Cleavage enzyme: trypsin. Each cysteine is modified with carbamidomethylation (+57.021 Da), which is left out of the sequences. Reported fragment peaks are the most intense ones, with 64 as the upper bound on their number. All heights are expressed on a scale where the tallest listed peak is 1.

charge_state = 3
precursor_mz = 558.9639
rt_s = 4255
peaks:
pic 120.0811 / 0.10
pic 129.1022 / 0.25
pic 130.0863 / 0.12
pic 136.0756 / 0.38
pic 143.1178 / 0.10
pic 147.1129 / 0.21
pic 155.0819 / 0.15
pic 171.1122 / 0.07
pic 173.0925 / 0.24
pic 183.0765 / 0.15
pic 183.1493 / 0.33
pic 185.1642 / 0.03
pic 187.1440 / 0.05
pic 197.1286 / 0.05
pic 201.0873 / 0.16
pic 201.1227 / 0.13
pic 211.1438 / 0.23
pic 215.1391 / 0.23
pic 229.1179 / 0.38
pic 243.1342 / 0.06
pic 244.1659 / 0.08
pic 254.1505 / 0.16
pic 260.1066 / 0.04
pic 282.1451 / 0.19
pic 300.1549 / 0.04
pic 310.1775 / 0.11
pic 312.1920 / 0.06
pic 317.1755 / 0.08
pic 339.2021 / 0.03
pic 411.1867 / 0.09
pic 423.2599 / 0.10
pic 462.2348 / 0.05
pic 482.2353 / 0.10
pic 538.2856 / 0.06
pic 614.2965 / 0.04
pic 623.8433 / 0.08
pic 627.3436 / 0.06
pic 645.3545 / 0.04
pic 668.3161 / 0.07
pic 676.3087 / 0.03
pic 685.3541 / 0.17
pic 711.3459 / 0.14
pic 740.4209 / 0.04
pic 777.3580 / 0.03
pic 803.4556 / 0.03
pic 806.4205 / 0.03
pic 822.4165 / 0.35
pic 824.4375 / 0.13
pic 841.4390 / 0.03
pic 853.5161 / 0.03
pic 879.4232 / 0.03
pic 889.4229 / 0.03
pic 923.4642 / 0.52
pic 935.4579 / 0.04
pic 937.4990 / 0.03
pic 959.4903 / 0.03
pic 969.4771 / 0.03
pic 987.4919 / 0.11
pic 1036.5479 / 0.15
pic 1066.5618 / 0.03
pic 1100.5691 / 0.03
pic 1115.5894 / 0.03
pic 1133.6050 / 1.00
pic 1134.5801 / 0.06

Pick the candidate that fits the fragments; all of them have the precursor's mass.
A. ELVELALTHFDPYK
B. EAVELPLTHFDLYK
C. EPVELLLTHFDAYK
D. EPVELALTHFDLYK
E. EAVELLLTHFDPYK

It's B: EAVELPLTHFDLYK.

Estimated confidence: confident, 99%
Peaks accounted for: 120.0811 (immonium F) | 129.1022 (y1-H2O) | 130.0863 (y1-NH3) | 136.0756 (immonium Y) | 143.1178 (internal AV-CO) | 147.1129 (y1) | 171.1122 (internal AV) | 173.0925 (a2) | 183.0765 (b2-H2O) | 183.1493 (internal LP-CO) | 187.1440 (internal LT-CO) | 197.1286 (internal LT-H2O) | 201.0873 (b2) | 201.1227 (internal VE-CO) | 211.1438 (internal LP) | 215.1391 (internal LT) | 229.1179 (internal VE) | 243.1342 (internal EL) | 282.1451 (b3-H2O) | 300.1549 (b3) | 310.1775 (y2) | 312.1920 (internal PLT) | 411.1867 (b4-H2O) | 423.2599 (y3) | 462.2348 (y7 2+) | 538.2856 (y4) | 623.8433 (y10 2+) | 685.3541 (y5) | 711.3459 (internal PLTHFD) | 822.4165 (y6) | 923.4642 (y7) | 1036.5479 (y8) | 1115.5894 (y9-H2O) | 1133.6050 (y9)